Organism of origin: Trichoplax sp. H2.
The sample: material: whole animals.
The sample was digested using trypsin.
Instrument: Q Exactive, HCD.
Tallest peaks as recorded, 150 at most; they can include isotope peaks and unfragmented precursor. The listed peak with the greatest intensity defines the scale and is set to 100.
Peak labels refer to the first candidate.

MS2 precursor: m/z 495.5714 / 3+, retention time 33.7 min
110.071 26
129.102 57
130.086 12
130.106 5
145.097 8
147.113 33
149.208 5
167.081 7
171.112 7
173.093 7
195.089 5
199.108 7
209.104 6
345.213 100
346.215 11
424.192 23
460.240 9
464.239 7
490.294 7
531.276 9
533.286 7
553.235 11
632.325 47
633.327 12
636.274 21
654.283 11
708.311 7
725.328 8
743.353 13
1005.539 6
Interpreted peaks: y1 +K 147.11 | y3 +PT 345.21 | y4 +D 460.24 | y5 +A 531.28 | y6 +T 632.33 | b4 424.19 | b5 +E 553.24 | b6 +T 654.28 | b7 +A 725.33 | y1-18 129.10 | y1-17 130.09 | y7-17 743.35 | b6-18 636.27 | internal TA-28 145.10 | internal PT-28 171.11 | internal TA 173.09 | internal PT 199.11 | internal HA 209.10 | imm. H 110.07 | y1-18 iso1 130.11 | y3 iso1 346.22 | y6 iso1 633.33
Sequence: NTHAETAQTADPTK
Posterior probability: 0.99
Alternatives: none
Formula: C60H97N19O25; Monoisotopic mass: 1483.6903 Da; Precursor error: +1.4 ppm; Bond coverage: 9 of 13; From protein: Pentatricopeptide repeat-containing protein-mitochondrial domain-containing protein (TRIADDRAFT_51543, B3RJP9); Position in protein: 54-67